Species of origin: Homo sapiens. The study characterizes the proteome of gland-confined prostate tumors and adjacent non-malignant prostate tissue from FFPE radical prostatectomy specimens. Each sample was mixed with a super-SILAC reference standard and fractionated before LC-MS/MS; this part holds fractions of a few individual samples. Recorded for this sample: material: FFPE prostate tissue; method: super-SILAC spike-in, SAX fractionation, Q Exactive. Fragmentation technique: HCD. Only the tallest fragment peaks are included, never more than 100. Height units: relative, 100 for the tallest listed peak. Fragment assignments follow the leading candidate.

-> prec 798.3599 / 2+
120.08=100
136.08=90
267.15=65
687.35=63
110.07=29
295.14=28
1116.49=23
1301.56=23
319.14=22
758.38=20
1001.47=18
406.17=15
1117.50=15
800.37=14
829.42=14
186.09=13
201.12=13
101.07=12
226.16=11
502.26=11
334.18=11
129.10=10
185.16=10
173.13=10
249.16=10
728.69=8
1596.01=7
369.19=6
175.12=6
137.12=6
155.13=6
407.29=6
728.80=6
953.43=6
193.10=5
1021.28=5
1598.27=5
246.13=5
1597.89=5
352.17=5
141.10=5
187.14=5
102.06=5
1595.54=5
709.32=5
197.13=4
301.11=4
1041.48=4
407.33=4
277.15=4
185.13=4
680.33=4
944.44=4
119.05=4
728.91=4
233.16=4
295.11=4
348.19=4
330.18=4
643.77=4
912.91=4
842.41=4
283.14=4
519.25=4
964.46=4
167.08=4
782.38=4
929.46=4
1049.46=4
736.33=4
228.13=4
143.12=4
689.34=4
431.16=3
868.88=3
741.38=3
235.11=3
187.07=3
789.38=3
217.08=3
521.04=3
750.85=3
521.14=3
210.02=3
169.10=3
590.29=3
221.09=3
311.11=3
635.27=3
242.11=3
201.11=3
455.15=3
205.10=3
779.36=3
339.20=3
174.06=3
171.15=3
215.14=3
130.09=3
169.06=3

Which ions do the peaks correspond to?
120.08: imm. F
136.08: imm. Y
267.15: a(2)
687.35: y(6)
110.07: imm. H
295.14: b(2)
1116.49: y(11)
1301.56: y(13)
319.14: y(2)
758.38: y(7)
1001.47: y(10)
406.17: y(3)
829.42: y(8)
186.09: internal GQ
201.12: internal LS
101.07: imm. Q
173.13: internal LS-CO
352.17: b(3)
141.10: internal AP-CO
301.11: internal GQD
185.13: internal AL
944.44: y(9)
519.25: y(4)
187.07: internal DA
169.10: internal AP
590.29: y(5)
205.10: internal FG

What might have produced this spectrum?
FFGQDGDAAPALSHY - very high, 99%